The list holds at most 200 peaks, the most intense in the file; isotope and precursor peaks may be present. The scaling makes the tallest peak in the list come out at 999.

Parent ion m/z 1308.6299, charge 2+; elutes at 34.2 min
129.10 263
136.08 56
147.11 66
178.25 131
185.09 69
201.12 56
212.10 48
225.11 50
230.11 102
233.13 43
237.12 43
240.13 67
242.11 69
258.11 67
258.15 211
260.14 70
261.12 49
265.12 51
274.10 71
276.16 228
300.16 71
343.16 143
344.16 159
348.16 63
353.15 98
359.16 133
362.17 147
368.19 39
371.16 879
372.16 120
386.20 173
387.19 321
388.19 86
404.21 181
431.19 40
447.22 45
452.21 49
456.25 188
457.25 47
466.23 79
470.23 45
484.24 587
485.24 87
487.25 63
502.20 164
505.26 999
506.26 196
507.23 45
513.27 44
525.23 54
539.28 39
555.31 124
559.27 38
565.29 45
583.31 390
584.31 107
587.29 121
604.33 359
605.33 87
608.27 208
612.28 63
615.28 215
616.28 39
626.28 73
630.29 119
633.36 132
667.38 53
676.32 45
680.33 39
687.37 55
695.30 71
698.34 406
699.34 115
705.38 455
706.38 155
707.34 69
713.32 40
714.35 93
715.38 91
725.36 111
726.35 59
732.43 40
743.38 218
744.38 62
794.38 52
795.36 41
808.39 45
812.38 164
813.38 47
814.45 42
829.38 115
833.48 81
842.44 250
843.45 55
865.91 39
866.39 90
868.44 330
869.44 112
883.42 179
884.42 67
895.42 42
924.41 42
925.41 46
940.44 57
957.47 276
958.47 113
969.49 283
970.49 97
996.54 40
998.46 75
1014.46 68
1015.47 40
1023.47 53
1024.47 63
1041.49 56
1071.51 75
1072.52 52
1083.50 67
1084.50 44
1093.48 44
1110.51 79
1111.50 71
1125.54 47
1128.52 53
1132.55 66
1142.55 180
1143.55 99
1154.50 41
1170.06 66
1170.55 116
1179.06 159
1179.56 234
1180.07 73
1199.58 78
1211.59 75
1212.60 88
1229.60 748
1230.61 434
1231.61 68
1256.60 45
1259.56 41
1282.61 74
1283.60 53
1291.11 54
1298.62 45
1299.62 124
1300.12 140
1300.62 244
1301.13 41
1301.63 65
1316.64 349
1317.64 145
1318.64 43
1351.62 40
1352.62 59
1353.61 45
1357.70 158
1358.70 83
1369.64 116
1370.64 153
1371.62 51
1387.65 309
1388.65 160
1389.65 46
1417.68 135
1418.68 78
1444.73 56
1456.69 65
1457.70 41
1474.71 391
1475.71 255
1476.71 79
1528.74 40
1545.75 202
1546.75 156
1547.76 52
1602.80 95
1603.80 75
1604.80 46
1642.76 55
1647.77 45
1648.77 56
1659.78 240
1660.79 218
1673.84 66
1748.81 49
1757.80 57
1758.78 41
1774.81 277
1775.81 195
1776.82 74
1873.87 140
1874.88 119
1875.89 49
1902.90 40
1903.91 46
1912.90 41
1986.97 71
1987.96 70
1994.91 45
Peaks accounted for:
505.26 y4
371.16 internal PSGE
1229.60 y10
484.24 internal PSGEI
705.38 y6
1230.61 y10 13C
1474.71 y13
583.31 internal PSGEIV
604.33 y5
1316.64 y11
868.44 y7
387.19 y3-NH3
1387.65 b14
969.49 y8
1774.81 y16
957.47 b9
129.10 y1-H2O
1475.71 y13 13C
842.44 b8
1300.62 b13
1659.78 y15
1179.56 y22++ 13C
276.16 y2
1660.79 y15 13C
743.38 b7
258.15 y2-H2O
1545.75 y14
506.26 y4 13C
1775.81 y16 13C
404.21 y3
1142.55 b11
386.20 y3-H2O
1388.65 b14 13C
1179.06 y22++
344.16 internal PYT-H2O
1546.75 y14 13C
706.38 y6 13C
1370.64 b14-H2O 13C
362.17 internal PYT
1317.64 y11 13C
343.16 internal GTSP
1300.12 parent-H2O++ 13C
1873.87 y17
1417.68 y12
359.16 internal TQE
1299.62 parent-H2O++
372.16 internal PSGE 13C
1874.88 y17 13C
630.29 b6
1369.64 b14-H2O
1170.55 y22-NH3++
958.47 b9 13C
869.44 y7 13C
584.31 internal PSGEIV 13C
230.11 internal TQ
1143.55 b11 13C
970.49 y8 13C
715.38 a7
866.39 b17-NH3++
1212.60 y10-H2O 13C
485.24 internal PSGEI 13C
605.33 y5 13C
1476.71 y13 13C2
1418.68 y12 13C
1199.58 b12
1211.59 y10-H2O
998.46 b19-NH3++
1071.51 b10
1282.61 b13-H2O
1776.82 y16 13C2
1180.07 y22++ 13C2
626.28 internal PYTYT
300.16 internal GEI
274.10 internal SGE
1986.97 y18
1987.96 y18 13C
260.14 b2
242.11 internal PSG
185.09 internal PS
1231.61 y10 13C2
258.11 internal QE
147.11 y1
1170.06 y22-H2O++
1132.55 y9
1301.63 b13 13C
1456.69 y13-H2O
487.25 y4-H2O
612.28 b6-H2O
348.16 internal SPY
744.38 b7 13C
1757.80 y16-NH3
940.44 b9-NH3
136.08 immonium Y
201.12 internal TV
1648.77 b16 13C
843.45 b8 13C
687.37 y6-H2O
1642.76 y15-NH3
525.23 internal PYTY
1072.52 b10 13C
1547.76 y14 13C2
265.12 internal YT
261.12 internal PY
1875.89 y17 13C2
1748.81 b17
212.10 internal TQ-H2O
1389.65 b14 13C2
1994.91 b19-H2O
1647.77 b16
1298.62 y11-H2O
237.12 internal YT-CO
233.13 internal PY-CO
1318.64 y11 13C2
814.45 a8
1457.70 y13-H2O 13C
865.91 b17-H2O++
Likeliest peptide: KMPSGEIVDNAGTSPYTYTVTQEK, probability 0.99
Modified residues: none; Calculated mass: 2615.2425 Da; Observed mass: 2615.245 Da; Stretches of unproven order: K1-M2, P3-E6

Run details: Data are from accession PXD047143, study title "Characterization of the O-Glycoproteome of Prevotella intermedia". Species of origin: Prevotella intermedia ATCC 25611 = DSM 20706. Recorded for this sample: strain: ATCC 25611. Protein cleavage by trypsin. Measurements were performed with Orbitrap Fusion Lumos as the instrument.